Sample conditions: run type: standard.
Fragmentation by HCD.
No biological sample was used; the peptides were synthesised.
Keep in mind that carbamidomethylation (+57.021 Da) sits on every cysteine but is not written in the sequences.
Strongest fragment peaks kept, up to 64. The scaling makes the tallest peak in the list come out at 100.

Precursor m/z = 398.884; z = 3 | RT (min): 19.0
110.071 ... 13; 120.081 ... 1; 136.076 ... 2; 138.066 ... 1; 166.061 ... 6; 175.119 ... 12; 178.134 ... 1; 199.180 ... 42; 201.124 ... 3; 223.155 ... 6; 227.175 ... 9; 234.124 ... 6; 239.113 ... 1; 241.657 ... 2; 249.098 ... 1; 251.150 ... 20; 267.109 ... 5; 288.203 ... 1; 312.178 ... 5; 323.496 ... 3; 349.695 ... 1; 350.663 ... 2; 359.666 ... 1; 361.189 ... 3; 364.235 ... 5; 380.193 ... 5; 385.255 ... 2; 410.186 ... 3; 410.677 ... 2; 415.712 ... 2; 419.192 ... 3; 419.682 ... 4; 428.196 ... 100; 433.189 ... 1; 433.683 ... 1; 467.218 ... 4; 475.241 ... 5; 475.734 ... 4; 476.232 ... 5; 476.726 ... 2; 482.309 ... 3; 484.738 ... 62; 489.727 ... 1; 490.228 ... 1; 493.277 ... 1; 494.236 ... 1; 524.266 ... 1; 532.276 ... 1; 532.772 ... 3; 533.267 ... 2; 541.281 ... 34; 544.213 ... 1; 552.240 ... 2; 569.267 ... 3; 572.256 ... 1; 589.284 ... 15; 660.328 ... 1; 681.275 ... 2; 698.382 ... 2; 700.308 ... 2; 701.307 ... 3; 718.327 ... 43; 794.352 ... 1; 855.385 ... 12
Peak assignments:
ion	m/z
y1	175.119
y2	312.178
y3	475.241
y4	589.284
y5	718.327
y5^2+	359.666
y6	855.385
y6^2+	428.196
y7^2+	484.738
y7^3+	323.496
y8^2+	541.281
y8^3+	361.189
b2	227.175
y4-17	572.256
y5-18^2+	350.663
y6-18^2+	419.192
y6-17^2+	419.682
y7-18^2+	475.734
y8-18^2+	532.276
y8-17^2+	532.772
a2	199.180
int(LH-28)	223.155
int(HE-28)	239.113
int(HE-18)	249.098
int(LH)	251.150
int(HE)	267.109
int(ILH)	364.235
int(LHE)	380.193
int(ILHE)	493.277
int(LHEN)	494.236
int(HENY)	544.213
imm H	110.071
imm Y	136.076
Candidate: IILHENYHR, 0.99
Mods: none
Molecular formula: C54H83N17O14
Calculated monoisotopic mass: 1193.6305 Da
Bond coverage: 8 of 8
Precursor neutral mass: 1193.630 Da
Stretches of unproven order: none